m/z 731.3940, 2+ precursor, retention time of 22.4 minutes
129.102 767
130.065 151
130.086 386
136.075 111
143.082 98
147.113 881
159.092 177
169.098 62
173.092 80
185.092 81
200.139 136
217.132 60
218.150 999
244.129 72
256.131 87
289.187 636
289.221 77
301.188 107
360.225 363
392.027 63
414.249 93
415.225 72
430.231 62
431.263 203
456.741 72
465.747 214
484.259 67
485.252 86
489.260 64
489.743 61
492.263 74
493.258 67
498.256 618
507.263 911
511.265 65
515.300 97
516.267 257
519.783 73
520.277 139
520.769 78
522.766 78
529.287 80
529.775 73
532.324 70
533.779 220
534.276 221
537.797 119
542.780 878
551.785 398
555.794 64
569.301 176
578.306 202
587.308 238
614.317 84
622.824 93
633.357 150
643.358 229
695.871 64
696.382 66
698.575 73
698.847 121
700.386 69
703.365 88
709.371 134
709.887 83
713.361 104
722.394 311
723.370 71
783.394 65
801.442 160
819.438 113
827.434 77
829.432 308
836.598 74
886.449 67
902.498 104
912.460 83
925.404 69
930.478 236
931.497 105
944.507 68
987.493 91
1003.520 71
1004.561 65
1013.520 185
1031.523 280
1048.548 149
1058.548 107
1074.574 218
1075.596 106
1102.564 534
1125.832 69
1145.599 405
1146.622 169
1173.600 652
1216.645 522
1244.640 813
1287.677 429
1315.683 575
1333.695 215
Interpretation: ASVRTQWTTAAAAK
Match confidence: 0.99
Lower-ranked matches: none in contention
Calculated monoisotopic mass: 1460.7736 Da
Error: -0.1 ppm
Bonds covered: 11 of 13
Observed mass: 1460.773 Da
Stretches of unproven order: S2-R4
Identified fragments: y1 = 147.113, y2 = 218.150, y3 = 289.187, y4 = 360.225, y5 = 431.263, y7 = 633.357, y8 = 819.438, y10 = 1048.548, y13 2+ = 695.871, b4 = 414.249, b5 = 515.300, b6 = 643.358, b7 = 829.432, b7 2+ = 415.225, b8 = 930.478, b8 2+ = 465.747, b9 = 1031.523, b9 2+ = 516.267, b10 = 1102.564, b10 2+ = 551.785, b11 = 1173.600, b11 2+ = 587.308, b12 = 1244.640, b12 2+ = 622.824, b13 = 1315.683, y1-H2O = 129.102, y1-NH3 = 130.086, y2-H2O = 200.139, b8-H2O = 912.460, b8-H2O 2+ = 456.741, b9-H2O = 1013.520, b9-H2O 2+ = 507.263, b10-H2O 2+ = 542.780, b11-H2O 2+ = 578.306, b12-NH3 2+ = 614.317, a7 = 801.442, a10 = 1074.574, a12 = 1216.645, a13 = 1287.677, precursor-H2O 2+ = 722.394, internal AA = 143.082, internal TA = 173.092, internal TAA = 244.129, imm. W = 159.092

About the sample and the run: Experimental condition: run type: standard. Fragmentation | HCD. Source: synthetic peptides.